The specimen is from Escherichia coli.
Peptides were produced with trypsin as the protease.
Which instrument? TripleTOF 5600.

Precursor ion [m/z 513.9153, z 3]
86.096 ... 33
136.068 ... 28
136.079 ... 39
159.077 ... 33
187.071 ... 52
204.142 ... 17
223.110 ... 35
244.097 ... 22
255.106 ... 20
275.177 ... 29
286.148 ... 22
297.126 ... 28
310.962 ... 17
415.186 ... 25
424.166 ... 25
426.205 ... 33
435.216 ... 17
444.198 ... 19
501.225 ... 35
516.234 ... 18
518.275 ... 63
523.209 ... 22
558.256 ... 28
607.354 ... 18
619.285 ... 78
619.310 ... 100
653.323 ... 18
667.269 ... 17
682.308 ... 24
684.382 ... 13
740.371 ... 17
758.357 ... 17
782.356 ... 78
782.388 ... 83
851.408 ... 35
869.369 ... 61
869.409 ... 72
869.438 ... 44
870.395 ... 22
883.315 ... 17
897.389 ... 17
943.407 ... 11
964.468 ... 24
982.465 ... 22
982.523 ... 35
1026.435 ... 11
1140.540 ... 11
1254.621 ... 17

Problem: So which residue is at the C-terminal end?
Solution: K, that is, lysine.

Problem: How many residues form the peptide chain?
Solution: A total of 15 residues.

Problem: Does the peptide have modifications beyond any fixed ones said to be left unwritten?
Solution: No reportable modification.

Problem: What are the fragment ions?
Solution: 86.096 L/I immonium | 159.077 a2+ | 187.071 b2+ | 275.177 y3+ | 426.205 y8-H2O++ | 501.225 y5-NH3+ | 558.256 b6+ | 619.285 y12-NH3++ | 619.310 y6+ | 653.323 b7-H2O+ | 740.371 b8-H2O+ | 758.357 b8+ | 782.356 y7+ | 869.409 y8+ | 964.468 y9-H2O+ | 982.465 y9+ | 1140.540 y11+ | 1254.621 y12+

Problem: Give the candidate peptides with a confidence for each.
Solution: DAVNGTISYTNEAGK (prob. 0.99)

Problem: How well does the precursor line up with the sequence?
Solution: The deviation from the calculated m/z of 513.9144 is +1.8 ppm.